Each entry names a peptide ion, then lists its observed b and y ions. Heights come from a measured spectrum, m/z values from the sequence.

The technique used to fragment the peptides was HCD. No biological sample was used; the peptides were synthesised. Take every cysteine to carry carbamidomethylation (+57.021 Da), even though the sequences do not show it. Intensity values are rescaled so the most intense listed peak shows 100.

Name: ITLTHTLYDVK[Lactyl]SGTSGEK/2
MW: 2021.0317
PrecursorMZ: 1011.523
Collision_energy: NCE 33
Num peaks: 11
147.113 32 y1+
215.139 20 b2+
333.177 20 y3+
578.278 28 y6+
665.310 49 y7+
667.377 30 b6+
865.426 24 y8+
1079.521 30 y10+
1242.585 46 y11+
1355.669 47 y12+
1456.717 100 y13+

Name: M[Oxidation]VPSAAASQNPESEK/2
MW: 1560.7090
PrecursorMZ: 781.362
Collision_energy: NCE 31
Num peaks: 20
147.113 38 y1+
247.111 51 b2+
344.164 4 b3+
363.187 12 y3+
492.230 20 y4+
495.230 2 y9++
502.233 8 b5+
566.267 8 y11++
573.270 10 b6+
589.283 43 y5+
609.784 3 y12++
658.310 58 y13++
703.326 24 y6+
831.384 7 y7+
918.416 14 y8+
989.453 27 y9+
1060.491 19 y10+
1131.528 16 y11+
1218.560 14 y12+
1315.612 100 y13+

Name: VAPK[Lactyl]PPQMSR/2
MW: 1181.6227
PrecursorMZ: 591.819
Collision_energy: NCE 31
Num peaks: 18
171.113 10 b2+
175.119 5 y1+
262.151 3 y2+
268.166 1 b3+
283.171 1 b5++
309.655 1 y5++
358.181 22 y6++
393.191 1 y3+
458.239 5 y7++
468.282 1 b4+
506.766 56 y8++
521.250 1 y4+
542.284 5 y9++
565.334 1 b5+
618.303 7 y5+
715.356 100 y6+
915.472 3 y7+
1012.524 22 y8+

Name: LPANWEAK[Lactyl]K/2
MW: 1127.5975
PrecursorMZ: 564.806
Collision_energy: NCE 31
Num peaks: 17
147.113 29 y1+
211.144 24 b2+
282.181 10 b3+
347.229 15 y2+
396.224 4 b4+
418.266 12 y3+
424.219 2 y6++
459.738 1 y7++
491.753 1 b8++
508.264 100 y8++
582.303 2 b5+
711.346 2 b6+
733.388 15 y5+
782.383 1 b7+
847.431 24 y6+
918.468 37 y7+
1015.521 24 y8+

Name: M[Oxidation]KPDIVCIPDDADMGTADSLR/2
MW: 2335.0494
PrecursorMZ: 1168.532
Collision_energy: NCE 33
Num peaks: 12
175.119 21 y1+
276.138 9 b2+
288.203 5 y2+
375.235 27 y3+
488.217 5 b4+
601.301 7 b5+
850.409 23 y8+
965.436 6 y9+
1036.473 20 y10+
1151.500 20 y11+
1363.579 100 y13+
1476.663 9 y14+

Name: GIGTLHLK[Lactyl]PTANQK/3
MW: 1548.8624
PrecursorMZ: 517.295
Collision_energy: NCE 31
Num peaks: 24
147.113 61 y1+
171.113 77 b2+
195.111 5 y3++
228.134 9 b3+
275.171 4 y2+
281.153 1 y5++
329.182 6 b4+
329.680 3 y6++
389.214 21 y3+
460.251 24 y4+
486.280 2 y8++
495.293 9 b9++
554.809 23 y9++
561.299 9 y5+
581.335 1 b11++
611.351 10 y10++
658.352 58 y6+
661.875 9 y11++
690.386 100 y12++
702.386 1 b13++
858.468 19 y7+
971.552 22 y8+
1108.611 1 y9+
1161.663 1 b11+

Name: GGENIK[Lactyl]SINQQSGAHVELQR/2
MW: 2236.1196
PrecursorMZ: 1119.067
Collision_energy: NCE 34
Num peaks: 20
175.119 33 y1+
244.093 44 b3+
358.136 42 b4+
416.262 29 y3+
471.220 31 b5+
545.304 59 y4+
644.373 20 y5+
671.336 22 b6+
758.368 8 b7+
781.432 38 y6+
852.469 9 y7+
909.490 33 y8+
996.522 68 y9+
997.524 33 y17++
1124.581 37 y10+
1252.639 29 y11+
1366.682 100 y12+
1479.766 24 y13+
1566.798 87 y14+
1766.914 21 y15+

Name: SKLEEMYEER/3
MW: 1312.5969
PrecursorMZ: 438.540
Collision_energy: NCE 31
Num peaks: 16
175.119 51 y1+
216.134 23 b2+
298.637 13 y4++
304.162 49 y2+
329.218 6 b3+
433.204 61 y3+
458.261 10 b4+
549.742 1 y8++
587.304 29 b5+
596.267 100 y4+
613.790 1 y9++
718.344 18 b6+
727.308 10 y5+
856.351 2 y6+
881.407 1 b7+
985.393 3 y7+

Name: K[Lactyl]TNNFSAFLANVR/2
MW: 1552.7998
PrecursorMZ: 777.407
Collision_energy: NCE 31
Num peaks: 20
175.119 28 y1+
302.171 35 b2+
388.230 19 y3+
416.214 13 b3+
418.201 1 b7++
439.248 1 y8++
459.267 33 y4+
512.782 1 y9++
530.257 19 b4+
572.352 27 y5+
677.325 14 b5+
719.420 34 y6+
764.357 1 b6+
790.457 35 y7+
835.394 1 b7+
877.489 100 y8+
1024.557 41 y9+
1138.600 19 y10+
1252.643 57 y11+
1353.691 17 y12+

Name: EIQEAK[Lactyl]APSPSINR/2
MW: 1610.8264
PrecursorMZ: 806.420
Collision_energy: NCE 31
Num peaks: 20
175.119 25 y1+
243.134 2 b2+
289.162 7 y2+
371.193 11 b3+
402.246 2 y3+
489.278 3 y4+
500.235 12 b4+
571.272 7 b5+
586.331 25 y5+
621.328 3 y11++
673.363 6 y6+
685.357 3 y12++
719.365 3 b13++
770.416 100 y7+
841.453 60 y8+
1041.569 22 y9+
1112.606 16 y10+
1210.595 1 b11+
1241.648 12 y11+
1369.707 1 y12+

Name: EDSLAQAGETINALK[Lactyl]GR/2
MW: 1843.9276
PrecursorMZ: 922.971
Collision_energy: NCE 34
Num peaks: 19
175.119 26 y1+
232.140 17 y2+
245.077 8 b2+
332.109 19 b3+
432.257 15 y3+
445.193 6 b4+
516.230 6 b5+
545.341 10 y4+
616.378 8 y5+
644.289 2 b6+
715.326 6 b7+
730.421 26 y6+
843.505 12 y7+
944.552 32 y8+
1073.595 16 y9+
1130.616 100 y10+
1201.654 86 y11+
1329.712 42 y12+
1400.749 31 y13+